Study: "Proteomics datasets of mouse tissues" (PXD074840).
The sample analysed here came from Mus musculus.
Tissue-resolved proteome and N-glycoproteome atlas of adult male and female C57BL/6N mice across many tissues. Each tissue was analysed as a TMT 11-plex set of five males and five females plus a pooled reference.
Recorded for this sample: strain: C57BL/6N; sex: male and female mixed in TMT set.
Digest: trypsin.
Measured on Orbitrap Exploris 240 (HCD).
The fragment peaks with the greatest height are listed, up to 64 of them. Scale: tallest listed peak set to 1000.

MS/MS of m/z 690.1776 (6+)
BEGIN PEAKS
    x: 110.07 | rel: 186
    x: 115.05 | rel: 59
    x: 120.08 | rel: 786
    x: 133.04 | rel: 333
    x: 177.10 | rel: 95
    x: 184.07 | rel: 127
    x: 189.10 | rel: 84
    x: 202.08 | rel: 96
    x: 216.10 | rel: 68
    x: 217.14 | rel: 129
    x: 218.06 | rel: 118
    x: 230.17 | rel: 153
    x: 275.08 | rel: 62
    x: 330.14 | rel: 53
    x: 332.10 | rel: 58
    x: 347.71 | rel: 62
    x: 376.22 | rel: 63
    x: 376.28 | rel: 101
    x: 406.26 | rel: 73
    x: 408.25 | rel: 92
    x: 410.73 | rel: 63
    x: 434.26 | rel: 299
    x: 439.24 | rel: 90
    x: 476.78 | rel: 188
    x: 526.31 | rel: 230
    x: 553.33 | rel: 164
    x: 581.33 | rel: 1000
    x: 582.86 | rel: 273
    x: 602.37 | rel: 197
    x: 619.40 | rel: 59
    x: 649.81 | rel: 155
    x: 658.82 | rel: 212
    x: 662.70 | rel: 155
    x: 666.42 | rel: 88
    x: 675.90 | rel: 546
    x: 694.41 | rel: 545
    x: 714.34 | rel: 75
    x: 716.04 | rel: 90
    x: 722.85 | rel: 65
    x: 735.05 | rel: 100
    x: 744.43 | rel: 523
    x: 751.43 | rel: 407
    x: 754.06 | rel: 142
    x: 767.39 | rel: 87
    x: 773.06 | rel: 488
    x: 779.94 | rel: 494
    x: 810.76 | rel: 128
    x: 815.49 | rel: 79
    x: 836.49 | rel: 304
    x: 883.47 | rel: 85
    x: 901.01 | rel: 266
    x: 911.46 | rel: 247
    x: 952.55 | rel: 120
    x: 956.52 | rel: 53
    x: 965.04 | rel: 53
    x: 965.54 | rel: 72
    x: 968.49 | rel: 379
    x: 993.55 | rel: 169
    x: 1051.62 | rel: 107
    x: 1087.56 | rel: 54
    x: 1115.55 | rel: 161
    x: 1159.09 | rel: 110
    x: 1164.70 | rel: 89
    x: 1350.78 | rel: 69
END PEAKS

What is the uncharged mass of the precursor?
With 1.00728 as the proton mass, (m/z − 1.00728) × 6 = 4135.022 Da.

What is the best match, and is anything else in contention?
(+229.16)-GFFLGC(+57.02)GFNSAGMMLGGGC(+57.02)GQELAHWIVHGRPEK(+229.16), very strong

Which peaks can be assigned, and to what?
[(581.33, "b3"), (120.08, "immonium F"), (675.90, "y9^2+"), (694.41, "b4"), (744.43, "y10^2+"), (779.94, "y11^2+"), (773.06, "y19^3+"), (751.43, "b5"), (968.49, "b7"), (133.04, "immonium C(cam)"), (836.49, "y12^2+"), (434.26, "b2"), (582.86, "y8^2+"), (901.01, "y13^2+"), (911.46, "b6"), (526.31, "y7^2+"), (602.37, "y3"), (476.78, "y6^2+"), (110.07, "immonium H"), (993.55, "y15^2+"), (553.33, "a3"), (1115.55, "b8"), (662.70, "y15^3+"), (230.17, "intact tag"), (754.06, "y18^3+"), (810.76, "y20^3+"), (184.07, "int(NS-H2O)"), (952.55, "y6"), (218.06, "int(GC(+57.02))"), (1159.09, "y19^2+"), (1051.62, "y7"), (376.28, "y1"), (735.05, "y17^3+"), (202.08, "int(NS)"), (408.25, "y5^2+"), (716.04, "y16^3+"), (1164.70, "y8"), (666.42, "a4"), (883.47, "a6"), (815.49, "y5"), (406.26, "a2"), (965.54, "y14^2+ 13C"), (1350.78, "y9"), (216.10, "int(SAG)"), (275.08, "int(GC(+57.02)G)"), (115.05, "int(GG)"), (332.10, "int(GGGC(+57.02))"), (1087.56, "a8"), (330.14, "int(NSAG)"), (965.04, "y14^2+"), (956.52, "y14-NH3^2+")]

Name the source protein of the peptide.
Sarcosine dehydrogenase, mitochondrial (Sardh, Q99LB7), residues 403 to 436.

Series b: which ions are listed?
b2, b3, b4, b5, b6, b7 and b8.

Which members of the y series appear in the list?
y1, y3, y5, y6, y7, y8, y9, y10, y11, y12, y13, y14, y15, y16, y17, y18, y19 and y20.